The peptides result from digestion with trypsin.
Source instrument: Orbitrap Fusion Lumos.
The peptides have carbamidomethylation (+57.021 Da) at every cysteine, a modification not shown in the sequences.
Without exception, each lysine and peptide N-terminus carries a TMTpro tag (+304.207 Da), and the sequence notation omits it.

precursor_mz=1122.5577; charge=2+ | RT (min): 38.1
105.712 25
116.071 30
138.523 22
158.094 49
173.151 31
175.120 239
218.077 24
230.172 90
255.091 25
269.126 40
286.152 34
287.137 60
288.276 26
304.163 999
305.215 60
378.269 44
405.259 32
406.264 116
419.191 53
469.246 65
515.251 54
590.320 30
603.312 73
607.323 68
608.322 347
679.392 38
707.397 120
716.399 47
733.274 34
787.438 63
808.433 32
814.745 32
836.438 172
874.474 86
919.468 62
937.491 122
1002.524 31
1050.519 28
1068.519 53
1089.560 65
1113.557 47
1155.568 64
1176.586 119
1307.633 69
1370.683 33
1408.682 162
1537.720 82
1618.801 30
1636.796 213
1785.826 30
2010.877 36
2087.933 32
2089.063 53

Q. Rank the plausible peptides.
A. TSDVETMSSQSALALDER, probability 99%

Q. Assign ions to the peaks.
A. {"158.094": "y1-NH3", "175.120": "y1", "286.152": "y2-H2O", "287.137": "y2-NH3", "304.163": "y2", "305.215": "cleaved tag", "378.269": "a1", "406.264": "b1", "419.191": "y3", "515.251": "y4-NH3", "590.320": "b3-H2O", "603.312": "y5", "608.322": "b3", "707.397": "b4", "716.399": "y6", "787.438": "y7", "836.438": "b5", "874.474": "y8", "919.468": "b6-H2O", "937.491": "b6", "1002.524": "y9", "1050.519": "b7-H2O", "1068.519": "b7", "1089.560": "y10", "1113.557": "precursor-H2O^2+", "1155.568": "b8", "1176.586": "y11", "1307.633": "y12", "1408.682": "y13", "1537.720": "y14", "1618.801": "y15-H2O", "1636.796": "y15"}

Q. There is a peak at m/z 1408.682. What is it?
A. m/z 1408.682 is assigned as y13, that is, the last 13 residues (TMSSQSALALDER), charge 1+.

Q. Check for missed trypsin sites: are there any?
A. No site was missed.

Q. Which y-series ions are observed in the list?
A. y1, y2, y3, y5, y6, y7, y8, y9, y10, y11, y12, y13, y14 and y15.

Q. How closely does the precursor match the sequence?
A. Error +4.3 ppm vs. calculated m/z 1122.5529.